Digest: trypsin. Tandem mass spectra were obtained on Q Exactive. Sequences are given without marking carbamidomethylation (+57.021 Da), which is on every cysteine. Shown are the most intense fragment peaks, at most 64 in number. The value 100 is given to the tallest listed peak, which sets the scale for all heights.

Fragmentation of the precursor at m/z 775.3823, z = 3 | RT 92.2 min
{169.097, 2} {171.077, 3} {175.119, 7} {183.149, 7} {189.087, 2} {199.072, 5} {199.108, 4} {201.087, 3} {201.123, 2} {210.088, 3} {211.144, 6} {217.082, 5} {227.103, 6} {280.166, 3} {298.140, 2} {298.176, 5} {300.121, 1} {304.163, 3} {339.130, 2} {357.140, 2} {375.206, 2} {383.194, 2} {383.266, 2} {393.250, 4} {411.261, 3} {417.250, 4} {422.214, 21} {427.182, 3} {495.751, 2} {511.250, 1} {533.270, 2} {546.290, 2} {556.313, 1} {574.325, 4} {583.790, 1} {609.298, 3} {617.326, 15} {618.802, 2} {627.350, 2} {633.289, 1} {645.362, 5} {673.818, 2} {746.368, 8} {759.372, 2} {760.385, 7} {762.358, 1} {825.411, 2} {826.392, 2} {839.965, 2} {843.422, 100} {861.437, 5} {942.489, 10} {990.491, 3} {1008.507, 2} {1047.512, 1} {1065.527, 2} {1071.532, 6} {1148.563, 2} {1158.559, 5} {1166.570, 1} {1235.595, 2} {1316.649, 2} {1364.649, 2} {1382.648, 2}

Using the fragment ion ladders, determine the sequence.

The uncharged mass of the precursor at m/z 775.3823 (3+) is 2323.125 Da.

Stepping through the y ions from the C-terminus, beginning from water plus a proton (19.018):
y1 175.119: +156.101 = R
y2 304.163: +129.044 = E
y3 417.250: +113.087 = L/I
y4 546.290: +129.040 = E
y5 617.326: +71.036 = A
y6 746.368: +129.042 = E
y7 843.422: +97.054 = P
y8 942.489: +99.067 = V
y9 1071.532: +129.043 = E
y10 1158.559: +87.027 = S
Step from the last y ion to MH+: 1165.57 = a gap, left open

Start at 1.007 (a proton) and follow the b series from the N-terminus:
b2 211.144: +210.137 = a gap consistent with L/I + P
b3 298.176: +87.032 = S
b4 411.261: +113.085 = L/I
b5 574.325: +163.064 = Y
b6 645.362: +71.037 = A
b7 760.385: +115.023 = D
b8 861.437: +101.052 = T
b9 1008.507: +147.070 = F
b10 1065.527: +57.020 = G
b11 1166.570: +101.043 = T
b13 1382.648: +216.078 = a gap consistent with D + T, or E + S

Reading, N- to C-terminus: <gap 210.137>SLYADTFGTSEVPEAELER (unresolved stretches are given as masses). L = Leu or Ile.

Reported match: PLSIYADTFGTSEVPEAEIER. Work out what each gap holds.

Gap 210.137 -> PL (210.137)
Calculated mass 2323.122 Da; observed 2323.125 Da.

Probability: 0.99
Matched peaks: 171.077: int TS-H2O; 175.119: y1; 183.149: a2; 189.087: int TS; 199.072: int DT-H2O; 199.108: int PE-CO; 201.087: int EA; 201.123: int LS; 211.144: b2; 217.082: int DT; 227.103: int PE; 280.166: b3-H2O; 298.140: int PEA; 298.176: b3; 304.163: y2; 383.266: a4; 393.250: b4-H2O; 411.261: b4; 417.250: y3; 422.214: y7++; 427.182: int PEAE; 546.290: y4; 556.313: b5-H2O; 574.325: b5; 617.326: y5; 627.350: b6-H2O; 645.362: b6; 746.368: y6; 760.385: b7; 825.411: y7-H2O; 826.392: y7-NH3; 843.422: y7; 861.437: b8; 942.489: y8; 990.491: b9-H2O; 1008.507: b9; 1047.512: b10-H2O; 1065.527: b10; 1071.532: y9; 1148.563: b11-H2O; 1158.559: y10; 1166.570: b11; 1235.595: b12-H2O; 1364.649: b13-H2O; 1382.648: b13